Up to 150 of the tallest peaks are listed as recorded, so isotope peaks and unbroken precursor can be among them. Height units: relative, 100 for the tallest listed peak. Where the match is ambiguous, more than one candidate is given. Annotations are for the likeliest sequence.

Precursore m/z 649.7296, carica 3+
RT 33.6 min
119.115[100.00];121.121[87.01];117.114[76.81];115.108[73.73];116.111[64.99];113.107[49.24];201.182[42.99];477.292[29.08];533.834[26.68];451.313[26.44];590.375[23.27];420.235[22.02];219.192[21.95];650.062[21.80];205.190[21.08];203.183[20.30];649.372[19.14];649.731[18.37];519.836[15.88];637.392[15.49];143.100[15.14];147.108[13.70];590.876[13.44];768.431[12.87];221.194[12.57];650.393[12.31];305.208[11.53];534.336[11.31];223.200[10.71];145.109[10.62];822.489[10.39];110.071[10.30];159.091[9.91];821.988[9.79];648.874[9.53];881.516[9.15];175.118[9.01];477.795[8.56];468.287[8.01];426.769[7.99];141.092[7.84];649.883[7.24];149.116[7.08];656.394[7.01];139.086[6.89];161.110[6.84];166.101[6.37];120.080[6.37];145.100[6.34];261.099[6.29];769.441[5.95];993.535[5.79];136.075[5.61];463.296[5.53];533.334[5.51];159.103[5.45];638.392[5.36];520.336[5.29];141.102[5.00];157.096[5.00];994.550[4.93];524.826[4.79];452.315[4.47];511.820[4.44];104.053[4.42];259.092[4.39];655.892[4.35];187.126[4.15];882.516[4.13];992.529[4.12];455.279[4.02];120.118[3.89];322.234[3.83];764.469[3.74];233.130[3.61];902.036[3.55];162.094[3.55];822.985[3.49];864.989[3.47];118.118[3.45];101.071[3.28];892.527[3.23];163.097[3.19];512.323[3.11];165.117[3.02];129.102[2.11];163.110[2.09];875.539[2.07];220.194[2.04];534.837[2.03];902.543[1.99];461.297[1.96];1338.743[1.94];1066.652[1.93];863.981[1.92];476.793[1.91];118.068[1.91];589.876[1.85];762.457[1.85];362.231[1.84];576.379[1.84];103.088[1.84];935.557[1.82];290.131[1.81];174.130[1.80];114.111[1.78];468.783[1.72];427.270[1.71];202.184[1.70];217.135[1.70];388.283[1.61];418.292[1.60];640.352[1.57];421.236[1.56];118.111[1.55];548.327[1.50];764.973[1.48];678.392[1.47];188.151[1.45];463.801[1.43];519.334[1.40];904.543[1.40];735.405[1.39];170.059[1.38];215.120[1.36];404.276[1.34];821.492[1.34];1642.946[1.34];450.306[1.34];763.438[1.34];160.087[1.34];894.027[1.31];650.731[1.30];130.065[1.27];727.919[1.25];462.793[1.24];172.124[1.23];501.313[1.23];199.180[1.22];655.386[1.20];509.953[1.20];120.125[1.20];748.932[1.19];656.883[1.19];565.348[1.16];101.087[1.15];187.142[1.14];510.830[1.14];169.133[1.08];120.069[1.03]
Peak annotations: 451.31 -> y(1), 637.39 -> y(2), 768.43 -> y(3), 881.52 -> y(4), 548.33 -> y(6)^2, 764.47 -> y(7)^2, 420.24 -> b(1), 426.77 -> b(2)^2, 477.29 -> b(3)^2, 1066.65 -> b(4), 533.83 -> b(4)^2, 590.38 -> b(5)^2, 655.89 -> b(6)^2, 748.93 -> b(7)^2, 468.29 -> b(3)-H2O^2, 468.78 -> b(3)-NH3^2, 524.83 -> b(4)-H2O^2, 649.73 -> precursor^3, 104.05 -> imm. M, 159.09 -> imm. W, 305.21 -> intact tag, 113.11 -> tag reporter, 114.11 -> tag reporter, 115.11 -> tag reporter, 116.11 -> tag reporter, 117.11 -> tag reporter, 118.11 -> tag reporter, 118.12 -> tag reporter, 119.12 -> tag reporter, 120.12 -> tag reporter, 121.12 -> tag reporter, 421.24 -> b(1)+i, 427.27 -> b(2)^2+i, 452.32 -> y(1)+i, 477.80 -> b(3)^2+i, 534.34 -> b(4)^2+i, 534.84 -> b(4)^2+2i, 590.88 -> b(5)^2+i, 638.39 -> y(2)+i, 650.06 -> precursor^3+i, 650.39 -> precursor^3+2i, 650.73 -> precursor^3+3i, 764.97 -> y(7)^2+i, 882.52 -> y(4)+i
Candidate sequences:
- (itraq8)-DK(itraq8)TIIMWK(itraq8): 0.99
PTMs: an iTRAQ 8-plex tag on the N-terminus, an iTRAQ 8-plex tag on K2 and an iTRAQ 8-plex tag on K8
Theoretical neutral mass: 1946.1791 Da
Matched intensity: 61%
Cleavages seen: 7 of 7
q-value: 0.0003

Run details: Enzymatic digestion was performed using trypsin. Note that the instrument was Q Exactive.